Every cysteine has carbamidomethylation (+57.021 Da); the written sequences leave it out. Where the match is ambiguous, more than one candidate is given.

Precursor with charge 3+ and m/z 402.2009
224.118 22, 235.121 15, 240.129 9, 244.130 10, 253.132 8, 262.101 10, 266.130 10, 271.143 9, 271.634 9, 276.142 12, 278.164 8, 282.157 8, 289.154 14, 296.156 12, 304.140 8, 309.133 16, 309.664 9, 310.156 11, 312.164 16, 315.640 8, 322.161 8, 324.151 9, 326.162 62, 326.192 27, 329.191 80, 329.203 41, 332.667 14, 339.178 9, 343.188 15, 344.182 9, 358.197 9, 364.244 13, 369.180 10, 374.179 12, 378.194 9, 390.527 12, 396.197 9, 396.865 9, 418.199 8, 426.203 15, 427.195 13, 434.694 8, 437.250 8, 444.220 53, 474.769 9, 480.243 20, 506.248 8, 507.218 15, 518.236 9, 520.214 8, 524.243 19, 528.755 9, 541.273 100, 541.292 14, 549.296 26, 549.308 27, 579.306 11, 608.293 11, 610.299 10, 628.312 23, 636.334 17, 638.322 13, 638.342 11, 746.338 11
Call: WRPHSPDGPR (secure, 99%)
Formula: C53H77N19O14; Calculated monoisotopic mass: 1203.5897 Da; Precursor error: -7.3 ppm; Matched intensity: 46%; Cleavages seen: 5 of 9; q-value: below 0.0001; Measured neutral mass: 1203.581 Da
Assigned peaks: 235.121 = internal PH, 271.143 = y5^2, 289.154 = b4^2, 312.164 = y3-NH3, 324.151 = b5-NH3^2, 326.162 = b2-NH3, 329.191 = y3, 332.667 = b5^2, 343.188 = b2, 374.179 = y7-H2O^2, 396.197 = p-H2O^3, 426.203 = y4-H2O, 427.195 = y4-NH3, 444.220 = y4, 524.243 = y5-NH3, 541.273 = y5, 610.299 = y6-H2O, 628.312 = y6

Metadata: The sample analysed here came from Mus musculus. Experimental condition: material: bone marrow myeloma cells; treatment: immunoprecipitation with anti-YBX1 antibody; extract: YBX1 immunoprecipitate, in-gel trypsin digest. Protease for the digest: trypsin. The mass spectrometer used was Q Exactive HF, with CID as the fragmentation method.